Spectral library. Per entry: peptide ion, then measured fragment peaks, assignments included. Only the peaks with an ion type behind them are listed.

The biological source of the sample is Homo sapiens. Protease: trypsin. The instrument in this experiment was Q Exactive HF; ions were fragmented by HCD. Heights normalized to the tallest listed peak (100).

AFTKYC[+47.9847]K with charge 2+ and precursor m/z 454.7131
```text
1. 74.061=9 "Imm-T"
2. 84.082=54 "Imm-K-NH3"
3. 120.081=100 "Imm-F"
4. 129.103=74 "y(1)-H2O"
5. 130.086=23 "y(1)-NH3"
6. 136.075=14 "Imm-Y"
7. 147.113=36 "y(1)"
8. 191.118=57 "a(2)"
9. 219.114=10 "b(2)"
10. 298.107=9 "y(2)"
11. 461.172=24 "y(3)"
12. 589.262=8 "y(4)"
13. 690.311=35 "y(5)"
```
Certainty: 90%